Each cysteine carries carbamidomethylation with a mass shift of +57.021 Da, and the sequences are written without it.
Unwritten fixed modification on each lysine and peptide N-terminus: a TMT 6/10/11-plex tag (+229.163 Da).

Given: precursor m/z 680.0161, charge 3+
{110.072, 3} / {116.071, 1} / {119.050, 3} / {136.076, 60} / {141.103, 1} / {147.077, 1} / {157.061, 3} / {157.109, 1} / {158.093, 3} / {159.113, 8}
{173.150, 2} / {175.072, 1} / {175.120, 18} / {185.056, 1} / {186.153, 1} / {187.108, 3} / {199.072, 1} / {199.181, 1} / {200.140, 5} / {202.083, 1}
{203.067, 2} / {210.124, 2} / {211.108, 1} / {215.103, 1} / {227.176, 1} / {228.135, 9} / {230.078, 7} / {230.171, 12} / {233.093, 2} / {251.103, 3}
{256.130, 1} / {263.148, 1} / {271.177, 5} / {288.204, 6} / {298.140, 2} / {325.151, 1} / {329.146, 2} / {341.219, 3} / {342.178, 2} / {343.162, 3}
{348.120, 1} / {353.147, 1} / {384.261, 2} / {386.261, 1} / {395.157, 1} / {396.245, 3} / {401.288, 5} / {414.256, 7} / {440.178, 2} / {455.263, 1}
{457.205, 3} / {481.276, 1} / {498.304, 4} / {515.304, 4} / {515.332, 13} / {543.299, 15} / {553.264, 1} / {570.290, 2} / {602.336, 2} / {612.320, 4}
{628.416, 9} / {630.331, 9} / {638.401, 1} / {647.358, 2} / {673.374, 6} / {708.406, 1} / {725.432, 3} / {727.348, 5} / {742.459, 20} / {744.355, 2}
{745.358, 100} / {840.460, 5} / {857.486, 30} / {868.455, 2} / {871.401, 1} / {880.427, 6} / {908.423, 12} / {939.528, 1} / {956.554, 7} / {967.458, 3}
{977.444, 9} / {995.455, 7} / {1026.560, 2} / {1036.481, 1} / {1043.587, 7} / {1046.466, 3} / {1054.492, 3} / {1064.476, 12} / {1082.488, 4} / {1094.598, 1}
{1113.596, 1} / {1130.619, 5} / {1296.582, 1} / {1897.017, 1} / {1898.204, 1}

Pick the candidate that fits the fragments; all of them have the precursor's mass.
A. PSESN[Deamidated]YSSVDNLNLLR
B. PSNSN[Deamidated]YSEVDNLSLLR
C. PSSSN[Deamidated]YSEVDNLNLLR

PSESN[Deamidated]YSSVDNLNLLR (A).

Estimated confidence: near certain, 99%
Explained peaks:
745.358  b5
136.076  imm. Y
857.486  y7
742.459  y6
175.120  y1
543.299  b3
515.332  y4
230.171  tag ion
1064.476  b8-H2O
908.423  b6
628.416  y5
977.444  b7-H2O
228.135  internal-NL
630.331  b4
159.113  internal-SV-CO
1043.587  y9
414.256  b2
956.554  y8
995.455  b7
230.078  internal-DN
288.204  y2
880.427  a6
840.460  y7-NH3
1130.619  y10
727.348  b5-H2O
401.288  y3
271.177  y2-NH3
200.140  internal-NL-CO
498.304  y4-NH3
515.304  a3
612.320  b4-H2O
1082.488  b8
187.108  internal-SV
1054.492  a8
343.162  internal-DNL
251.103  internal-YS
725.432  y6-NH3
967.458  a7
158.093  y1-NH3
157.061  internal-SS-H2O
396.245  b2-H2O
341.219  internal-LNL
457.205  internal-DNLN
203.067  internal-SN[Deamidated]
602.336  a4
233.093  internal-YS-H2O
342.178  internal-NLN
329.146  internal-VDN
1026.560  y9-NH3
384.261  y3-NH3
147.077  internal-SS-CO
175.072  internal-SS
185.056  internal-SN[Deamidated]-H2O
939.528  y8-NH3
215.103  internal-VD
386.261  a2
1296.582  b10
455.263  internal-NLNL
227.176  internal-LL
199.181  internal-LL-CO
202.083  internal-DN-CO
1113.596  y10-NH3
157.109  y1-H2O